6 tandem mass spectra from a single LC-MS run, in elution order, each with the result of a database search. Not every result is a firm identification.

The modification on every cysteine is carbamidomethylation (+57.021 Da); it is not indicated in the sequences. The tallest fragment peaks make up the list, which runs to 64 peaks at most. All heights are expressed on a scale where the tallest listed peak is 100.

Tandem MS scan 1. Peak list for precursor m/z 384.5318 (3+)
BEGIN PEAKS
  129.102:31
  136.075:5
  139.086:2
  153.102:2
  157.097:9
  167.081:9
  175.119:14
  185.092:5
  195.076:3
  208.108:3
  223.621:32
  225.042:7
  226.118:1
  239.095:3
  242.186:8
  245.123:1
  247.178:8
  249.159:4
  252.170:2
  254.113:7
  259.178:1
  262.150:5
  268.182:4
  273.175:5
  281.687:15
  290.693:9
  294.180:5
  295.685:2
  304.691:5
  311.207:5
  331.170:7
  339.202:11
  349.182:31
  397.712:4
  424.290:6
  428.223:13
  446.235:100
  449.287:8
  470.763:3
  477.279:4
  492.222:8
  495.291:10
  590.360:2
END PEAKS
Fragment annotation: 446.235 (y4), 223.621 (y4 2+), 349.182 (y3), 175.119 (y1), 428.223 (y4-H2O), 157.097 (internal-PS-CO), 167.081 (internal-PS-H2O), 242.186 (b2), 331.170 (y3-H2O), 424.290 (b4-H3PO4), 304.691 (b6-H3PO4 2+), 185.092 (internal-PS), 262.150 (y2), 470.763 (y9-H3PO4 2+), 245.123 (y2-NH3)
Matches:
  LKLS[Phospho]PSPSSR: 0.80
  LKLSPS[Phospho]PSSR: 0.15
Localization is not certain.

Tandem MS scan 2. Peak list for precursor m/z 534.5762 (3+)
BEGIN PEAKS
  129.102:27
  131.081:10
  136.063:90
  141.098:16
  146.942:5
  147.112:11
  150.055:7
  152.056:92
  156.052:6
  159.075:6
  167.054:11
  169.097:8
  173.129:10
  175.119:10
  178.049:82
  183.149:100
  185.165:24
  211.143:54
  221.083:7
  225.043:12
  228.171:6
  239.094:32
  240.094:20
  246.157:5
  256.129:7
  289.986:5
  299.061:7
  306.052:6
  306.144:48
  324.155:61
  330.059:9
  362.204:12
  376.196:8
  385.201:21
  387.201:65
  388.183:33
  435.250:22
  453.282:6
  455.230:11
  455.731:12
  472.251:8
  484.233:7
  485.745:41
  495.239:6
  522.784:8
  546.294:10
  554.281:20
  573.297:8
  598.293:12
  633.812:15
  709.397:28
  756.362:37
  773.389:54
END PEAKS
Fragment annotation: 387.201 (y7 2+), 773.389 (y7), 756.362 (y7-NH3), 709.397 (y7-CH4SO), 633.812 (y12 2+), 598.293 (y11 2+), 455.731 (y8 2+), 455.230 (y13 3+), 175.119 (y1)
Matches:
  S[Phospho]APASPTHPGLM[Oxidation]SPR: 0.80
  SAPAS[Phospho]PTHPGLM[Oxidation]SPR: 0.05
Localization is not certain.

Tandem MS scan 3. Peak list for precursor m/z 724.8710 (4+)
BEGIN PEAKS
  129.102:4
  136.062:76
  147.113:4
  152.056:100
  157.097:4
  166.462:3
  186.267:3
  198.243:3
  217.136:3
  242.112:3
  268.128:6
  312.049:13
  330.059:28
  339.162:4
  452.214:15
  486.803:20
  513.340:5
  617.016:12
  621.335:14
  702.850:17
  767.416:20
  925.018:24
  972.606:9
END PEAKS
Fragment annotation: 925.018 (y18 2+), 486.803 (y9 2+), 617.016 (y18 3+), 972.606 (y9), 513.340 (y5), 129.102 (y1-H2O), 147.113 (y1)
Matches:
  AAPSTAPAEAT[Phospho]PPKPGEAEAPPKHPGVLK: 0.35
  AAPS[Phospho]TAPAEATPPKPGEAEAPPKHPGVLK: 0.15
  AAPST[Phospho]APAEATPPKPGEAEAPPKHPGVLK: 0.10
  none of these: 0.40
Localization is not certain.

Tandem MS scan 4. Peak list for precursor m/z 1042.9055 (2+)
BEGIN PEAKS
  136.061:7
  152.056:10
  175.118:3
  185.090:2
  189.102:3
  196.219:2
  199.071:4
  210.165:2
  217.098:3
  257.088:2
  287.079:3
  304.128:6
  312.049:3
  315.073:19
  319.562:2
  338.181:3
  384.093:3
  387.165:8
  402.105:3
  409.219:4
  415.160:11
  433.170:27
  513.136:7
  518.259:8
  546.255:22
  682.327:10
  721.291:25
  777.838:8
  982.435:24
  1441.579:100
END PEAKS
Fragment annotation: 1441.579 (y12), 433.170 (b4-H3PO4), 721.291 (y12 2+), 982.435 (y8), 546.255 (b5-H3PO4), 315.073 (b2), 682.327 (y5), 777.838 (y13 2+), 513.136 (b4-H2O), 304.128 (b3-H3PO4), 409.219 (y3), 287.079 (a2), 384.093 (b3-H2O), 338.181 (y2), 217.098 (b2-H3PO4), 402.105 (b3), 175.118 (y1), 185.090 (internal-PS)
Matches:
  S[Phospho]FSELPSCDGNESWAYR: 0.90
  SFS[Phospho]ELPSCDGNESWAYR: 0.10
Localization is not certain.
Molecular formula: C86H122N23O34PS
Explained intensity: 82%

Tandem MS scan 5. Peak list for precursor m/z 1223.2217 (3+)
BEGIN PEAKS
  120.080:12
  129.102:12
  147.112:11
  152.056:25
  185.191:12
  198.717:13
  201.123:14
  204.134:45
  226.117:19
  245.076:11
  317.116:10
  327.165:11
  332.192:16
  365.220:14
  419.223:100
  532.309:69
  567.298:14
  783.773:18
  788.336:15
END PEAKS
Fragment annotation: 419.223 (y4), 532.309 (y5), 204.134 (y2), 332.192 (y3), 201.123 (internal-LS), 129.102 (y1-H2O), 120.080 (imm. F), 245.076 (internal-ED), 147.112 (y1)
Matches:
  KFQDLSEGSSISQLSFAEDIS[Phospho]ADEDDQILSQGK: 0.10
  KFQDLSEGSSIS[Phospho]QLSFAEDISADEDDQILSQGK: 0.10
  KFQDLSEGSSISQLS[Phospho]FAEDISADEDDQILSQGK: 0.10
  KFQDLS[Phospho]EGSSISQLSFAEDISADEDDQILSQGK: 0.10
  none of these: 0.60
Localization is not certain.

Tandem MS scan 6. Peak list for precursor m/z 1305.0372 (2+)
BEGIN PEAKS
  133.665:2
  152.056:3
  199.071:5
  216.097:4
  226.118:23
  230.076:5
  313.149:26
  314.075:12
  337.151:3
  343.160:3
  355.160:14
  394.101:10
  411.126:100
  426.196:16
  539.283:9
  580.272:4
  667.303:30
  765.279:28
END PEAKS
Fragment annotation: 411.126 (y3), 667.303 (y6-H3PO4), 765.279 (y6), 313.149 (y3-H3PO4), 226.118 (internal-PQ), 426.196 (b4-H2O), 355.160 (internal-PQE), 314.075 (y2), 394.101 (y3-NH3), 539.283 (b5-H2O), 230.076 (b2), 580.272 (internal-PQEPQ), 216.097 (y2-H3PO4), 337.151 (internal-PQE-H2O), 343.160 (b3)
Matches:
  DNLTLWTADNAGEEGGEAPQEPQS[Phospho]: 0.60
  none of these: 0.40

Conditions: In terms of species, the sample is from Homo sapiens. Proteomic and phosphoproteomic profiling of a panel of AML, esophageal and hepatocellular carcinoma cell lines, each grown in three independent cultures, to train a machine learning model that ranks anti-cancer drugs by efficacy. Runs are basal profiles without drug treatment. The sample: material: cancer cell line. Peptides were generated by digestion with trypsin. The spectra were recorded on Q Exactive Plus.